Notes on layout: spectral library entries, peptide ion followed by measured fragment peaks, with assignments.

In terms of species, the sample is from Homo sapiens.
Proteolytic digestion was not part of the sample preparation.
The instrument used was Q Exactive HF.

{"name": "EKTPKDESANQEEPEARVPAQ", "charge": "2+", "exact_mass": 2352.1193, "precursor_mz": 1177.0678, "mass_to_charge": [226.157,315.168,341.184,542.263,641.373,699.362,828.392,841.337,867.469,868.455,897.359,970.934,989.444,996.493,997.966,1019.960,1048.485,1049.444,1104.034,1112.519,1126.555,1128.488,1155.555,1159.021,1159.517,1160.042,1168.035,1168.552,1169.596,1358.539,1367.633,1415.594,1438.675,1468.628,1486.601,1487.638,1525.668,1526.702,1654.712,1769.780,1994.819], "height": [6,12,6,10,17,10,5,5,40,13,7,5,6,13,65,7,19,7,10,7,6,6,7,8,14,10,76,100,5,6,10,6,7,6,12,8,14,9,15,10,6], "assignment": ["","y3","b3-H2O","b10-NH3²⁺","y6","b6","b7","","y8","","","","y18-NH3²⁺","y9","y18²⁺","b18²⁺","y19²⁺","","b20²⁺","y20²⁺","","","","","","","precursor-H2O²⁺","precursor-NH3²⁺","","","y12","","y13","b13-H2O","b13","","y14","","y15","y16",""]}
Reliability: 99%

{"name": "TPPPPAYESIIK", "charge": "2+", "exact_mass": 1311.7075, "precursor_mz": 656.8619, "mass_to_charge": [98.060,102.056,110.072,112.076,120.081,126.055,127.087,129.066,129.102,130.087,133.086,136.076,144.081,147.077,147.113,153.103,155.082,156.103,159.091,166.061,167.118,171.113,181.097,187.144,188.071,195.113,199.108,205.097,216.136,217.096,223.105,231.112,260.197,278.148,296.159,303.691,316.694,324.146,342.158,349.190,356.135,359.226,363.205,372.225,374.148,405.250,429.214,447.769,452.215,460.317,460.758,490.301,494.278,509.286,526.266,532.831,548.236,557.811,564.296,571.333,572.350,575.357,584.368,584.858,585.369,589.351,605.382,606.341,617.882,618.873,626.886,638.375,639.369,643.309,645.307,647.418,648.401,661.323,724.342,740.352,742.342,752.404,758.381,809.951,810.435,823.460,827.442,837.419,855.421,871.459,872.451,920.509,952.445,968.507,1017.562,1114.619,1115.603,1234.762,1252.786,1253.739], "height": [15,6,14,3,16,22,4,3,23,8,4,9,3,5,16,5,8,4,5,3,6,100,6,3,4,18,45,4,3,5,4,3,7,11,15,3,3,3,3,3,3,3,4,4,3,3,3,4,3,6,16,3,3,59,4,3,3,34,3,5,6,8,4,3,5,4,3,16,33,9,34,3,3,5,6,8,4,4,3,4,5,5,8,3,3,5,5,6,11,8,3,31,3,10,42,64,31,4,5,3], "assignment": ["","Imm-E","","","","","","","y1-H2O","y1-NH3","","Imm-Y","","","y1","","","","","","internal PP-CO","a2","b2-H2O","","","internal PP","b2","","","","","","y2","b3-H2O","b3","","","","","","","","internal PPPA","","","","internal PPAY","","","y4","y8²⁺","","","y9²⁺","internal PPPAY","","internal PAYES","y10²⁺","","","","","","","","y5","","y11²⁺","","","","","","","","","","internal PAYESI","","","","","","","","y7","","","","","","y8","","","y9","y10","","","",""]}
Reliability: 99%

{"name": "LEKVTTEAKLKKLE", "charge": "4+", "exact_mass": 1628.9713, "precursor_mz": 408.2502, "mass_to_charge": [120.081,129.102,130.051,148.060,173.127,181.124,206.158,215.139,215.558,240.135,261.146,389.243,390.240,415.281,470.793,471.283,500.303,530.326,580.852,630.394,630.888], "height": [8,100,10,12,6,6,6,11,6,25,10,8,14,17,10,7,39,16,30,32,12], "assignment": ["","","y1-H2O","y1","","","","a2","","","y2","y3","","y7²⁺","y8-H2O²⁺","y8-NH3²⁺","","y9²⁺","y10²⁺","",""]}
Reliability: 99%

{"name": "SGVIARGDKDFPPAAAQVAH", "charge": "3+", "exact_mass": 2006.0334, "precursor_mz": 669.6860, "mass_to_charge": [138.055,144.065,145.063,147.076,156.077,157.059,161.093,171.077,175.072,176.107,185.128,186.078,189.086,204.085,216.136,221.129,223.108,226.155,227.112,235.117,240.136,244.131,245.076,258.106,274.092,382.703,391.230,431.231,439.233,491.261,500.262,526.274,536.279,538.298,548.792,549.285,559.796,560.307,574.286,591.283,592.304,593.266,594.296,596.299,608.339,608.818,609.318,622.318,630.311,635.333,641.327,650.335,654.322,659.324,659.815,665.326,667.336,680.740,681.039,706.366,707.348,716.832,723.341,727.358,739.401,739.899,742.376,743.363,750.346,752.340,756.398,757.392,764.404,777.387,790.379,794.366,797.915,817.365,843.412,844.399,854.413,860.391,861.450,862.436,881.382,882.405,888.899,893.446,895.449,903.446,911.470,924.416,946.993,981.466,989.435,999.520,1000.489,1051.498,1146.595,1147.547], "height": [18,12,14,64,85,14,14,15,43,13,16,17,19,15,32,14,62,27,25,14,14,22,15,13,27,27,21,99,15,30,22,16,15,18,44,12,16,28,22,13,22,14,12,21,40,18,20,24,25,20,17,16,13,42,23,29,23,14,14,25,26,22,12,16,14,24,15,28,21,20,53,20,100,13,16,15,32,14,18,18,20,18,49,19,19,16,42,19,20,24,37,35,22,16,19,79,42,22,67,37], "assignment": ["","","b2","","y1","","","","","","","","","","a3","","","","y2","","internal PAA","b3","","","","y8²⁺","","y9²⁺","internal PAAAQ","b10-H2O²⁺","b10²⁺","","internal PPAAAQ","internal PAAAQV","","","","","","","","","","y6","","","","b12²⁺","","","","y7-NH3","","","","","y7","","","b14²⁺","","","","","","","","","","","b8","b8 isotope","y8","b16²⁺","y15²⁺","","","","","","","","y9","","","","","","","","","","","","","b10","","","b11",""]}
Reliability: 99%